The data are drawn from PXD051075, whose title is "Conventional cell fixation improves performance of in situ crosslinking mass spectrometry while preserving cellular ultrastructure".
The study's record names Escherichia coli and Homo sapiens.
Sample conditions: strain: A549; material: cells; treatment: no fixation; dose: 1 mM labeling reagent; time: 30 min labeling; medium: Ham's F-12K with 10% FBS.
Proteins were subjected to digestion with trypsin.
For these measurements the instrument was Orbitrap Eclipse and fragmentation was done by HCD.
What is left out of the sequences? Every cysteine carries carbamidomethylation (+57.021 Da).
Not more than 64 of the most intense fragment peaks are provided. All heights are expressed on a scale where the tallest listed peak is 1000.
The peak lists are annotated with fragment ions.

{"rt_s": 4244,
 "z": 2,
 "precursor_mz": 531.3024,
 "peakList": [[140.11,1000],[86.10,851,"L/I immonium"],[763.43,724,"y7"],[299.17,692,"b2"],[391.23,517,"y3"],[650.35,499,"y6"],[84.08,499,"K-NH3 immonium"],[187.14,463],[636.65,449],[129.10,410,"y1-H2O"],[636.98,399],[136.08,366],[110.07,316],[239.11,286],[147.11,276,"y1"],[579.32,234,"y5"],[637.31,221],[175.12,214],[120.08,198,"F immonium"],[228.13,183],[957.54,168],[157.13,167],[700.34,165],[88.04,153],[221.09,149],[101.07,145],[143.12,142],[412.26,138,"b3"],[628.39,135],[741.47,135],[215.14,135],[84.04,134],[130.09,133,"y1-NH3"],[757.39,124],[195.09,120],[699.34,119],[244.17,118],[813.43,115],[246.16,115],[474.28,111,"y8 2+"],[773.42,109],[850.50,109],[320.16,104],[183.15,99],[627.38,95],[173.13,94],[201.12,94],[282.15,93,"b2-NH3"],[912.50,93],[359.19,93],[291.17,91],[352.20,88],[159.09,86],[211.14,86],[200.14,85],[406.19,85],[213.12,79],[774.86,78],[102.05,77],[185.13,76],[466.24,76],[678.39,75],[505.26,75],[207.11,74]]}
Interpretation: NK(prop)LASTPFK - good, 90%
Modifications: propionylation on K2 | Explained intensity: 39% | Bond coverage: 6 of 8 | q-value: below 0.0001 | Protein: Lamina-associated polypeptide 2, isoform alpha (TMPO, P42166) | Residues: 666-674 | Measured neutral mass: 1060.590 Da